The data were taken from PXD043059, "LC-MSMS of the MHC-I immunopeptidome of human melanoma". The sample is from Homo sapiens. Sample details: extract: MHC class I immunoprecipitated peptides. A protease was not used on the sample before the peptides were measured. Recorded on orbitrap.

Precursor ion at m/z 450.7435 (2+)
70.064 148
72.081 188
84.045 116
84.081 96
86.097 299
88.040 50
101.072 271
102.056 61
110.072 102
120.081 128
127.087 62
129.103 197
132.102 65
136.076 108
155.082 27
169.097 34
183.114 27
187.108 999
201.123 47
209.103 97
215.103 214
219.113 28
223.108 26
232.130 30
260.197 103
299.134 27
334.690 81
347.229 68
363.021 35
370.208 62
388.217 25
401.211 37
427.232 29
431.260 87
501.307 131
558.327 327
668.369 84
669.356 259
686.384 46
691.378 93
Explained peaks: y(1)+ +L at 132.102, y(2)+ +K at 260.197, y(3)+ +S at 347.229, y(5)+ +PG at 501.307, y(6)+ +G at 558.327, y(7)+ +Q at 686.384, b(2)+ +DV at 215.103, y(7)-H2O+ at 668.369, y(7)-NH3+ at 669.356, y(7)-H2O++ at 334.690, a(1)+ at 88.040, a(2)+ at 187.108, int(GP-CO) at 127.087, int(GP) at 155.082, int(GPGS) at 299.134, int(PGSK) at 370.208, Imm-P at 70.064, Imm-V at 72.081, Imm-Q-NH3 at 84.045, Imm-K-NH3 at 84.081, Imm-L/I at 86.097, Imm-Q at 101.072
What it could be:
* DVQGPGSKL, 99%
Share of listed intensity explained: 76%
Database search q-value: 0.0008
Species: Homo sapiens
Measured neutral mass: 899.472 Da
Order not fixed by the main ion series: D1-V2, P5-G6